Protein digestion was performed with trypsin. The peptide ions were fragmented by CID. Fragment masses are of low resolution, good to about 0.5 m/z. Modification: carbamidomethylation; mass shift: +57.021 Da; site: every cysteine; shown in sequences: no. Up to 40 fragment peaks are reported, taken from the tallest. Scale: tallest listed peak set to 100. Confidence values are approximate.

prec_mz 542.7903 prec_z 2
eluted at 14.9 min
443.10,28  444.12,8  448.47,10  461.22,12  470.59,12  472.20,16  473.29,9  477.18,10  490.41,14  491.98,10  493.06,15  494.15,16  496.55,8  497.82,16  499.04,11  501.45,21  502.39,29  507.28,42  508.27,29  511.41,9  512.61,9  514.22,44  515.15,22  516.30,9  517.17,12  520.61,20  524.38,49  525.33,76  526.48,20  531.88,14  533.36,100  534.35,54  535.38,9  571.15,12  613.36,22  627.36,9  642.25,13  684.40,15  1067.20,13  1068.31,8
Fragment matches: y5 443.10; y6 514.22; y7 613.36; y8 684.40; b5 472.20; b6 571.15; b7 642.25; precursor-H2O++ 533.36; y5 M+1 444.12
Possible sequences: {"SGQQAVAPAAGK": 0.99}
Elemental formula: C45H77N15O16 | Calculated mass: 1083.5673 Da | Precursor error: -1.1 ppm | Measured neutral mass: 1083.566 Da